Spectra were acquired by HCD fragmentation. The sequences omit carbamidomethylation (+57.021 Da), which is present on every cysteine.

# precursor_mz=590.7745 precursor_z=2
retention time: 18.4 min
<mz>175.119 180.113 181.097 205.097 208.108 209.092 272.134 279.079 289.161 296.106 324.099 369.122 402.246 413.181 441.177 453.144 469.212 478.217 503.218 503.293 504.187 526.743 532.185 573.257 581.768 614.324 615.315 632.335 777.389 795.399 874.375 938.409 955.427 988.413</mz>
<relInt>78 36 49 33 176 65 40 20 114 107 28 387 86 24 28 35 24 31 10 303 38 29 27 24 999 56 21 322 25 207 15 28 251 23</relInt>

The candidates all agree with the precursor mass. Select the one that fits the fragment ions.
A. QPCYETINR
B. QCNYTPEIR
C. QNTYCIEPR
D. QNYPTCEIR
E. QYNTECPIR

Candidate A, QPCYETINR.

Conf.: 0.99
Ions assigned: 175.119 = y1, 289.161 = y2, 402.246 = y3, 503.293 = y4, 632.335 = y5, 795.399 = y6, 955.427 = y7, 478.217 = y7++, 526.743 = y8++, 272.134 = y2-NH3, 614.324 = y5-H2O, 777.389 = y6-H2O, 938.409 = y7-NH3, 469.212 = y7-H2O++, 208.108 = b2-H2O, 209.092 = b2-NH3, 369.122 = b3-NH3, 532.185 = b4-NH3, 874.375 = b7-H2O, 988.413 = b8-H2O, 581.768 = p-H2O++, 296.106 = CY-CO internal, 324.099 = CY internal, 453.144 = CYE internal